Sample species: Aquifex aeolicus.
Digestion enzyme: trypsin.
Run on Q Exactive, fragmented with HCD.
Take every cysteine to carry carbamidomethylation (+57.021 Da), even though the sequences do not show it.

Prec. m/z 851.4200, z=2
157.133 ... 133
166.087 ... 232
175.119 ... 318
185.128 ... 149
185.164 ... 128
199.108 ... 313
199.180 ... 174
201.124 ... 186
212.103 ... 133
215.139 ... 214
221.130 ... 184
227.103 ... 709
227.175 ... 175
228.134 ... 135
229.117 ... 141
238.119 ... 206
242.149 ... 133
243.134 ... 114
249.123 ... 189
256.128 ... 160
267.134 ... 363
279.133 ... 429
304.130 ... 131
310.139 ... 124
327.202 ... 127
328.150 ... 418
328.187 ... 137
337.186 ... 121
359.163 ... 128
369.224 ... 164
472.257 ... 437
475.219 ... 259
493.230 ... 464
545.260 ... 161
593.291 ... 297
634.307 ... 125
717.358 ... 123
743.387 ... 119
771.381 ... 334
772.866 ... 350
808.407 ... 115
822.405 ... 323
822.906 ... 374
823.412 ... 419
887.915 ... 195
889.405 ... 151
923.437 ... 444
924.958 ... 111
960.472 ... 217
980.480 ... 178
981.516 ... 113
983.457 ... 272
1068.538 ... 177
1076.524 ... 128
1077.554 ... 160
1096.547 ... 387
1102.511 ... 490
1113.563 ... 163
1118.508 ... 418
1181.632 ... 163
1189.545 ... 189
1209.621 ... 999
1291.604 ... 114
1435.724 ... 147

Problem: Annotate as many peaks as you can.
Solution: 1209.621 -> b11 | 493.230 -> y4 | 328.150 -> internal-PET | 1096.547 -> b10 | 267.134 -> y2 | 771.381 -> b7 | 983.457 -> b9 | 475.219 -> y4-H2O | 166.087 -> y1 | 249.123 -> y2-H2O | 1068.538 -> y9 | 1181.632 -> a11 | 185.128 -> b2 | 1435.724 -> b13 | 157.133 -> a2 | 242.149 -> b3 | 310.139 -> internal-PET-H2O | 743.387 -> a7

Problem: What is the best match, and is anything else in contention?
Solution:
- IAGYQTHPDLLPETF (prob. 90%)

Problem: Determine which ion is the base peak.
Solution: The peak at m/z 1209.621 is assigned to b11, which represents the first 11 residues (IAGYQTHPDLL), charge 1+.

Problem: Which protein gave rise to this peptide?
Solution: Formate dehydrogenase beta subunit (fdoH, O67147), residues 73 to 87.

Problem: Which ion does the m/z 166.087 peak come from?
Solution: m/z 166.087: y1, the last residue (F), charge 1+.

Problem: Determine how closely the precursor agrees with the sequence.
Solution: Calculated m/z: 851.4278; error: -9.1 ppm.